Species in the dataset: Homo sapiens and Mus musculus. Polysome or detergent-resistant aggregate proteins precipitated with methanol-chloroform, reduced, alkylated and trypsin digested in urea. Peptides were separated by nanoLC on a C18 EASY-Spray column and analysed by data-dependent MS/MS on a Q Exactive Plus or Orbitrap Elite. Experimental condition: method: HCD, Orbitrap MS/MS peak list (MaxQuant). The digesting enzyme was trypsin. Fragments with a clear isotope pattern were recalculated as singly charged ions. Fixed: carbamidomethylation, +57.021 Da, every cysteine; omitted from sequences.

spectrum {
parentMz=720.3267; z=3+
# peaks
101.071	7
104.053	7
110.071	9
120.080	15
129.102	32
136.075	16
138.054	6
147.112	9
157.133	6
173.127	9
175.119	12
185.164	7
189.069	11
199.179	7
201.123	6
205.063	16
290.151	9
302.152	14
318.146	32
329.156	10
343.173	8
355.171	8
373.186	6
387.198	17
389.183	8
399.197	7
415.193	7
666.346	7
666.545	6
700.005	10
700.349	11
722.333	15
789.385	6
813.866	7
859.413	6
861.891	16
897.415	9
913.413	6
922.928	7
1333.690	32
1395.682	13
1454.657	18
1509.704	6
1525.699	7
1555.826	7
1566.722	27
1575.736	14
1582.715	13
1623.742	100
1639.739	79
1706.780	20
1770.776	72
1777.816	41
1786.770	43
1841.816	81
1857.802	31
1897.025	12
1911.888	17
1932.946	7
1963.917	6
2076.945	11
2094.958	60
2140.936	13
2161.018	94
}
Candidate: M(ox)GLAMGGAGGASFDRAIEM(ox)ER
Confidence: 60%
Alternatives: MGLAM(ox)GGAGGASFDRAIEM(ox)ER (confidence 25%); none of these (confidence 15%)
Protein match: Heterogeneous nuclear ribonucleoprotein M (Hnrnpm, Q9D0E1)
Position in protein: 606-626
Taxon: Mus musculus
Measured neutral mass: 2157.958 Da
Peak annotations for the first candidate: {"104.053": "M immonium", "120.080": "F immonium", "175.119": "y1", "205.063": "b2", "290.151": "a3", "318.146": "b3", "343.173": "internal DRA", "373.186": "internal GLAM", "387.198": "y3-CH4SO", "389.183": "b4", "913.413": "b12-CH4SO", "1454.657": "y13", "1525.699": "y14", "1575.736": "y16-CH4SO", "1582.715": "y15", "1639.739": "y16", "1706.780": "y17-CH4SO", "1770.776": "y17", "1777.816": "y18-CH4SO", "1841.816": "y18"}